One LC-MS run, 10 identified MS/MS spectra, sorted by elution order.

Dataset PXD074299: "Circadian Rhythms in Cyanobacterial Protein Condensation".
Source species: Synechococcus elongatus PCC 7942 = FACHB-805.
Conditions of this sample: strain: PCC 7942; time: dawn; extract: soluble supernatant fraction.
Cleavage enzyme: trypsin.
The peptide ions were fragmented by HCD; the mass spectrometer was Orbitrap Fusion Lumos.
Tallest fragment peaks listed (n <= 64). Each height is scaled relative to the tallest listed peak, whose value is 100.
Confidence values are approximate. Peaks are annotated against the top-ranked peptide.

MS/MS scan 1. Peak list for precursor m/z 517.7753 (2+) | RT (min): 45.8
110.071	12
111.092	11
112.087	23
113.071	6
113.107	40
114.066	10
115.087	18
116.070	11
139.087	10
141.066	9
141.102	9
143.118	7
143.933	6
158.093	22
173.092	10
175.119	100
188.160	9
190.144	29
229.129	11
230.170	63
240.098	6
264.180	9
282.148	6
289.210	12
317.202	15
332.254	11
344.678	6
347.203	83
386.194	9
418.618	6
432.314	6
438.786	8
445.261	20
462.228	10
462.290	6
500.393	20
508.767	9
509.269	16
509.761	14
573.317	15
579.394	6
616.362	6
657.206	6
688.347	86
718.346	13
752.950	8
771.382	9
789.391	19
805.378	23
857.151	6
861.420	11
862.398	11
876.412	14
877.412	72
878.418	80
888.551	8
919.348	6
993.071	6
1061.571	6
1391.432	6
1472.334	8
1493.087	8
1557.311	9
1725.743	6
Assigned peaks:
175.119: y1
347.203: y3
462.228: y4
718.346: y6
317.202: b1
445.261: b2
573.317: b3
688.347: b4
789.391: b5
158.093: y1-NH3
229.129: y2-NH3
771.382: b5-H2O
289.210: a1
508.767: p-H2O²⁺
112.087: imm R-NH3
230.170: whole tag
Top hit: [TMT6plex]-SQQDTAR (prob. 99%)

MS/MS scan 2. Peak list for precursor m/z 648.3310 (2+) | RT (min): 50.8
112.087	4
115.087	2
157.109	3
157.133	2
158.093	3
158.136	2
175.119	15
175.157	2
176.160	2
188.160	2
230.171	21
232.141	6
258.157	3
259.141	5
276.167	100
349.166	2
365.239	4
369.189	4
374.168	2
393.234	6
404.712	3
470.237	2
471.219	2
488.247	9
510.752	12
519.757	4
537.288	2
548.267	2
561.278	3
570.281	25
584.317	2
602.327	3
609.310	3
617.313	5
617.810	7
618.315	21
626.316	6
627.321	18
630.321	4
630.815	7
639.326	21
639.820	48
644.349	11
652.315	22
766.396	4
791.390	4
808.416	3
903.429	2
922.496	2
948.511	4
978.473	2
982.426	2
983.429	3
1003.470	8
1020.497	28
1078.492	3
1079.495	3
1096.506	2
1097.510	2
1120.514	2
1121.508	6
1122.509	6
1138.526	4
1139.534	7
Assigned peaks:
175.119: y1
276.167: y2
488.247: y4
644.349: y5
903.429: y8
393.234: b1
537.288: b3
652.315: b4
808.416: b5
404.712: b5²⁺
1020.497: b7
510.752: b7²⁺
561.278: b8²⁺
157.109: y1-H2O
158.093: y1-NH3
258.157: y2-H2O
259.141: y2-NH3
374.168: y3-NH3
470.237: y4-H2O
471.219: y4-NH3
627.321: y5-NH3
791.390: b5-NH3
1003.470: b7-NH3
365.239: a1
639.326: p-H2O²⁺
639.820: p-NH3²⁺
369.189: int DRP
112.087: imm R-NH3
230.171: whole tag
Top hit: [TMT6plex]-YGSDRPDTR (prob. 99%)

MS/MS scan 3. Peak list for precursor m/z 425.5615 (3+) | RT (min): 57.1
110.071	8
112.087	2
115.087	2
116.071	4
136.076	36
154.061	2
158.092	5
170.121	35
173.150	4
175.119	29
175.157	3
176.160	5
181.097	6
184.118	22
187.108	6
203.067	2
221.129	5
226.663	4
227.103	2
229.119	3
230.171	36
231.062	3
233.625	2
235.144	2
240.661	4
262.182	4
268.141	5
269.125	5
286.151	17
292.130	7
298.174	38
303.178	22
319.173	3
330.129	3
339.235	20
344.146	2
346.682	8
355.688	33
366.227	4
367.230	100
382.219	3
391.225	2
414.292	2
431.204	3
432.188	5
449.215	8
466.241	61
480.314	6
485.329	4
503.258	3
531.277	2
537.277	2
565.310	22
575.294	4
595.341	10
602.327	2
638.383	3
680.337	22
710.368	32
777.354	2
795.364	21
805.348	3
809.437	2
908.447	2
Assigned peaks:
175.119: y1
303.178: y2
466.241: y3
233.625: y3²⁺
565.310: y4
680.337: y5
795.364: y6
908.447: y7
367.230: b1
184.118: b1²⁺
480.314: b2
240.661: b2²⁺
595.341: b3
298.174: b3²⁺
710.368: b4
355.688: b4²⁺
809.437: b5
158.092: y1-NH3
286.151: y2-NH3
449.215: y3-NH3
777.354: y6-H2O
346.682: b4-H2O²⁺
339.235: a1
203.067: int DD-CO
229.119: int LD
231.062: int DD
292.130: int YQ
330.129: int DDV
344.146: int LDD
110.071: imm H
112.087: imm R-NH3
136.076: imm Y
230.171: whole tag
Top hit: [TMT6plex]-HLDDVYQR (prob. 99%)

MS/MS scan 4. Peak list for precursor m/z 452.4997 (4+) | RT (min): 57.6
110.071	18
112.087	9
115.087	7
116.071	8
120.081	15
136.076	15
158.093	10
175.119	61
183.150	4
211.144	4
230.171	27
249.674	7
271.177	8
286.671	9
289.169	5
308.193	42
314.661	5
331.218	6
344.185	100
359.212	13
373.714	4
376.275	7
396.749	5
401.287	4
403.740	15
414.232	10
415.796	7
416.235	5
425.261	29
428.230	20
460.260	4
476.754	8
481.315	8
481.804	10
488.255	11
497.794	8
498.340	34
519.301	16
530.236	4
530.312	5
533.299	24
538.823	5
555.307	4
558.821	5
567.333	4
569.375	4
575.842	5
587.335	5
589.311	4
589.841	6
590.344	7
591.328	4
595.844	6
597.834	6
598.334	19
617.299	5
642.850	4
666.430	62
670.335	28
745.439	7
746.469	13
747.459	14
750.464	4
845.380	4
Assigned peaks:
175.119: y1
396.749: y4²⁺
425.261: y5²⁺
481.804: y6²⁺
538.823: y7²⁺
567.333: y8²⁺
595.844: y9²⁺
359.212: b1
488.255: b2
617.299: b3
845.380: b6
158.093: y1-NH3
530.312: y7-NH3²⁺
558.821: y8-NH3²⁺
587.335: y9-NH3²⁺
331.218: a1
460.260: a2
112.087: imm R-NH3
136.076: imm Y
230.171: whole tag
Top hit: [TMT6plex]-EEEGGNLGYK[TMT6plex]PR (prob. 99%)

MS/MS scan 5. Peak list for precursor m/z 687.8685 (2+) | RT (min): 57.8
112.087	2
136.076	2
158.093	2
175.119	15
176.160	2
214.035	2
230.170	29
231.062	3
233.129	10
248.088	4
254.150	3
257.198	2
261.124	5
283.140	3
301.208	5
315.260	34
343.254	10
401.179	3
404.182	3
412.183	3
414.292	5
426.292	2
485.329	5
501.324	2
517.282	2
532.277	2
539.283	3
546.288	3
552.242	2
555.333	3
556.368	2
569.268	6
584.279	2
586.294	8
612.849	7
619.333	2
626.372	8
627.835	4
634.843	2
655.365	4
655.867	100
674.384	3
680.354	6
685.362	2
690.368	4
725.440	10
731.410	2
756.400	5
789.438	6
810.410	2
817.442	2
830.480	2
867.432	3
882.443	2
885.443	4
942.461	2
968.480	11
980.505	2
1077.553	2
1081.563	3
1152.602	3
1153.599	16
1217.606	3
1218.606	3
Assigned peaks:
175.119: y1
586.294: y5
685.362: y6
756.400: y7
885.443: y8
343.254: b1
619.333: b3
690.368: b4
789.438: b5
158.093: y1-NH3
401.179: y3-NH3
569.268: y5-NH3
867.432: y8-H2O
968.480: y9-CH4SO
426.292: b2-CH4SO
555.333: b3-CH4SO
626.372: b4-CH4SO
725.440: b5-CH4SO
315.260: a1
655.867: p-CH4SO²⁺
283.140: int PAN
412.183: int PANE
112.087: imm R-NH3
230.170: whole tag
Top hit: [TMT6plex]-IM[Oxidation]EAVPANER (prob. 99%)

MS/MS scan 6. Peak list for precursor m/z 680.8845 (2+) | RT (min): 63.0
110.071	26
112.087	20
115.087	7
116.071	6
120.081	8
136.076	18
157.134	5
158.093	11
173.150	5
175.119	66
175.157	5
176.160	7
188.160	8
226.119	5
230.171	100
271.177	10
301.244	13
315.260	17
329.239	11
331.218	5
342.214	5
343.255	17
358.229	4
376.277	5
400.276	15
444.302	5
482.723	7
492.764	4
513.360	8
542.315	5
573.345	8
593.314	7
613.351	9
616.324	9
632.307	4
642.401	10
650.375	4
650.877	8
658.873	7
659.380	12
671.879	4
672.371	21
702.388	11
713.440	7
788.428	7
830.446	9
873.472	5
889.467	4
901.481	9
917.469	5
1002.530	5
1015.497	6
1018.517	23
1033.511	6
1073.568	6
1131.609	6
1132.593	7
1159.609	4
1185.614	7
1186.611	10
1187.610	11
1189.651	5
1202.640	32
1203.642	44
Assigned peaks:
175.119: y1
659.380: y6
788.428: y7
917.469: y8
1018.517: y9
343.255: b1
444.302: b2
573.345: b3
702.388: b4
830.446: b5
901.481: b6
1002.530: b7
1073.568: b8
158.093: y1-NH3
271.177: y2-NH3
342.214: y3-NH3
315.260: a1
671.879: p-H2O²⁺
672.371: p-NH3²⁺
112.087: imm R-NH3
230.171: whole tag
Top hit: [TMT6plex]-ITEEQATALR (prob. 99%)

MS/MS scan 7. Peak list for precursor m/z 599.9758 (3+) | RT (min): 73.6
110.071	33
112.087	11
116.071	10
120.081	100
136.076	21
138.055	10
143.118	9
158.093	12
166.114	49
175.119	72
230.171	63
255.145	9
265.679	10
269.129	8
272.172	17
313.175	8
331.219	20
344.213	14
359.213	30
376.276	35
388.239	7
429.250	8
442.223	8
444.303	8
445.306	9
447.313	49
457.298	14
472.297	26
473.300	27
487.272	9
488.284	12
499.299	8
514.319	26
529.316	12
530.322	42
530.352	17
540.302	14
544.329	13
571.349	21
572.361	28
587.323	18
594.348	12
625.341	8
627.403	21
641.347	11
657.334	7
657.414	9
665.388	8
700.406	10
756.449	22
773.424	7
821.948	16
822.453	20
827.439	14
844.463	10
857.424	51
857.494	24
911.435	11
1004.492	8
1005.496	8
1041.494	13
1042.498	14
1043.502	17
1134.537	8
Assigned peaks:
376.276: y1
447.313: y2
594.348: y3
665.388: y4
540.302: b2
641.347: b3
857.424: b5
1004.492: b6
530.352: y3-CH4SO
120.081: imm F
136.076: imm Y
230.171: whole tag
1005.496: b6 13C
Top hit: [TMT6plex]-FYTTDFEAM[Oxidation]AK[TMT6plex] (prob. 99%)
Likely co-fragmented peptide: [TMT6plex]-NLGLETVAVEVDRR [z=3] - y1 175.119, y2 331.219, b2 457.298, b3 514.319, b4 627.403, b5 756.449, y6 773.424, y7 844.463, b6 857.494

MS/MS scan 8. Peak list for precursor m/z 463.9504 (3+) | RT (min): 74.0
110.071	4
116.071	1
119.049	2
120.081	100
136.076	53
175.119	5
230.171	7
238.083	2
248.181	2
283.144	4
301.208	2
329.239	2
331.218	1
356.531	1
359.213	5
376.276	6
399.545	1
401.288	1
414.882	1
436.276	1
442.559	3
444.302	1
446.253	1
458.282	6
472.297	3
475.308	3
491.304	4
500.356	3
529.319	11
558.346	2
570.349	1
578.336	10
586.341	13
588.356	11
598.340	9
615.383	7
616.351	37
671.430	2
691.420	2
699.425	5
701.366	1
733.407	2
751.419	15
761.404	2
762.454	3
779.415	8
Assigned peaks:
376.276: y1
491.304: y2
578.336: y3
691.420: y4
329.239: b1
458.282: b2
586.341: b3
699.425: b4
558.346: a3
671.430: a4
230.171: whole tag
Top hit: [TMT6plex]-VEQLLSDK[TMT6plex] (prob. 90%)

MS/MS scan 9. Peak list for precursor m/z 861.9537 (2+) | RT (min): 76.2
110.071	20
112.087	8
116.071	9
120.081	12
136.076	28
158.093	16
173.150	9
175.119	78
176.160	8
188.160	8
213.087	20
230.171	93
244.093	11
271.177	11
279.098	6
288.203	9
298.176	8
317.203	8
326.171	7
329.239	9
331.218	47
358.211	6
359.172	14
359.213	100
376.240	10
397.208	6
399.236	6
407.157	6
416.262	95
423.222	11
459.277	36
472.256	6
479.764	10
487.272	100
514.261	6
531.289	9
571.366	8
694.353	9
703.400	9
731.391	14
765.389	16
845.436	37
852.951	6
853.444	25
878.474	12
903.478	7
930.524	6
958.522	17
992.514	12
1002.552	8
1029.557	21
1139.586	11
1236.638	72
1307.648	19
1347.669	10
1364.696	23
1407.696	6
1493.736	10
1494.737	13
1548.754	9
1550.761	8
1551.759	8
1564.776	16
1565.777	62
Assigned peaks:
175.119: y1
288.203: y2
416.262: y3
531.289: y4
694.353: y5
765.389: y6
878.474: y7
992.514: y8
1139.586: y9
1236.638: y10
1364.696: y11
359.213: b1
487.272: b2
731.391: b4
845.436: b5
958.522: b6
1029.557: b7
1307.648: b9
158.093: y1-NH3
271.177: y2-NH3
399.236: y3-NH3
514.261: y4-NH3
1347.669: y11-NH3
331.218: a1
459.277: a2
703.400: a4
930.524: a6
852.951: p-H2O²⁺
853.444: p-NH3²⁺
244.093: int DQ
279.098: int YD
359.172: int PFN
407.157: int YDQ
472.256: int PFNL
112.087: imm R-NH3
120.081: imm F
136.076: imm Y
230.171: whole tag
Top hit: [TMT6plex]-EQPFNLAYDQLR (prob. 99%)

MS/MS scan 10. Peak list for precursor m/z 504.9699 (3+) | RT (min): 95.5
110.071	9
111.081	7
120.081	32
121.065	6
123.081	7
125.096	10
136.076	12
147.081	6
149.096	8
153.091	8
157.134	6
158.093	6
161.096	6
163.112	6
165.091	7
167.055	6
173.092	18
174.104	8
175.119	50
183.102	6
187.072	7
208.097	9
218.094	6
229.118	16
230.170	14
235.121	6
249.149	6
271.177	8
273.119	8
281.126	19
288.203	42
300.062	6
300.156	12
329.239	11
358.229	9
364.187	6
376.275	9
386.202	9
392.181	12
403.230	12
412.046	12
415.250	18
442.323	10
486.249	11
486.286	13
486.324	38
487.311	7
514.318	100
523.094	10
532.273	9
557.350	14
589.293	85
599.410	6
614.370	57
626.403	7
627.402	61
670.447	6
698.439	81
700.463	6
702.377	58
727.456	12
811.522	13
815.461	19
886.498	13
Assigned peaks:
175.119: y1
403.230: y3
532.273: y4
589.293: y5
702.377: y6
815.461: y7
886.498: y8
358.229: b2
415.250: b3
514.318: b4
627.402: b5
698.439: b6
811.522: b7
158.093: y1-NH3
273.119: y2-NH3
386.202: y3-NH3
486.324: a4
599.410: a5
670.447: a6
187.072: int GE
229.118: int LD
300.156: int LGE
230.170: whole tag
Top hit: [TMT6plex]-AGGVIAILGELDR (prob. 99%)